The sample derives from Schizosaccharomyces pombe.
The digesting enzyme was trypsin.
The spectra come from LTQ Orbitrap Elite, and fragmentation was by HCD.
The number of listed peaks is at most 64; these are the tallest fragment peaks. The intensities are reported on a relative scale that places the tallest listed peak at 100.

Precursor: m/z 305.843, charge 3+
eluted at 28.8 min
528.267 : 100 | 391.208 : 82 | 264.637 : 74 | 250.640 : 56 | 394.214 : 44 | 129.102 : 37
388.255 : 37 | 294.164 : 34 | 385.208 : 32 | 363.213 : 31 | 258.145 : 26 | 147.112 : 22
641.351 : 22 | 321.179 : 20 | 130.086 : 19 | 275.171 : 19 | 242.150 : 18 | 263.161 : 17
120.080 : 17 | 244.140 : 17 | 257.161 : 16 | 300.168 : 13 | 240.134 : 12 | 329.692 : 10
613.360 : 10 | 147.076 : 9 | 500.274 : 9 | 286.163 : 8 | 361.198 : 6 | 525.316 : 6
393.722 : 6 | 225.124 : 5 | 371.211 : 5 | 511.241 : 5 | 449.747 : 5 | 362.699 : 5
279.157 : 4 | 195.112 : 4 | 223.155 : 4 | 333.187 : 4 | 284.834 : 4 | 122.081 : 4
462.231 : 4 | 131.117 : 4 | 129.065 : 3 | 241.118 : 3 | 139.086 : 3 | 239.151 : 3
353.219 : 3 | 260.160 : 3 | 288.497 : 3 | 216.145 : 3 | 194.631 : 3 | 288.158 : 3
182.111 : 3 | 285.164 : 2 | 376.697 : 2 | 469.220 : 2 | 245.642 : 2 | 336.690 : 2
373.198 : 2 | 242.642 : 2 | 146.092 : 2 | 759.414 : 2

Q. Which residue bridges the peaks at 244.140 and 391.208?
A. Gap: 147.068 | Match: phenylalanine (F) | Residue mass: 147.068

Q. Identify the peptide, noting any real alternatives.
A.
1. RSFHIQK 0.99

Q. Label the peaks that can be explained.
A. y1 at 147.112, y2 at 275.171, y3 at 388.255, y3++ at 194.631, y4 at 525.316, y4++ at 263.161, y6 at 759.414, b2 at 244.140, b3 at 391.208, b4 at 528.267, b4++ at 264.637, b5 at 641.351, b5++ at 321.179, b6++ at 385.208, y1-H2O at 129.102, y1-NH3 at 130.086, y2-H2O at 257.161, y2-NH3 at 258.145, b3-H2O at 373.198, b4-NH3 at 511.241, b6-NH3++ at 376.697, a2 at 216.145, a3 at 363.213, a4 at 500.274, a5 at 613.360, parent-NH3+++ at 300.168, int. IQ at 242.150, Imm-F at 120.080

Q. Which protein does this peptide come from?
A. Large ribosomal subunit protein eL37A (rpl3703, P59289), residues 25 to 31 (shared; other genes: 1).

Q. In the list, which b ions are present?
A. b2, b3, b4, b5 and b6.